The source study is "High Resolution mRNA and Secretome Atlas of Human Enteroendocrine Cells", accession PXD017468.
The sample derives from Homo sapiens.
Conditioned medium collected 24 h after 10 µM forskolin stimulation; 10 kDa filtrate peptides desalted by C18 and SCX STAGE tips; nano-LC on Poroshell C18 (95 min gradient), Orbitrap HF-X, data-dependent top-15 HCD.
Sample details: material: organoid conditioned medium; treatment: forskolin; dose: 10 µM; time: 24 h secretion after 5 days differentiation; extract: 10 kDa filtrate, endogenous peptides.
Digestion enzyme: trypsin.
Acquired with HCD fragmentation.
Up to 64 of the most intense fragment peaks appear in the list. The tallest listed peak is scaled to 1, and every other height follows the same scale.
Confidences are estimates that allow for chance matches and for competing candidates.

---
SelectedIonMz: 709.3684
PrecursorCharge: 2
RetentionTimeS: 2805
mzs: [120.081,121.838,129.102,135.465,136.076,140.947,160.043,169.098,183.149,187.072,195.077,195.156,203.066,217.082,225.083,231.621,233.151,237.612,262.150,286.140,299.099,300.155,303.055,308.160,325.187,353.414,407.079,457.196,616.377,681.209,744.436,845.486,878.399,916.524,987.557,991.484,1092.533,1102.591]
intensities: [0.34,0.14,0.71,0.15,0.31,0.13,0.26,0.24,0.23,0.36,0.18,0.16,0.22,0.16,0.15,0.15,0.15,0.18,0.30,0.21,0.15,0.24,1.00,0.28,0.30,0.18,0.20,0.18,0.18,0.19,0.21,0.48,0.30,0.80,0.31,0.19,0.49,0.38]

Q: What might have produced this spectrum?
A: SDLDAATQQLLSR - confident

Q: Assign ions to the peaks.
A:
203.07  b2
262.15  y2
300.16  internal-LDA
616.38  y5
744.44  y6
845.49  y7
916.52  y8
987.56  y9
1102.59  y10

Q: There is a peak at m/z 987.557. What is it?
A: Ion y9 is the peak at m/z 987.557: the last 9 residues (AATQQLLSR), charge 1+.

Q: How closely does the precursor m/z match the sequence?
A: Since the calculated m/z is 709.3677, the error works out to +1.0 ppm.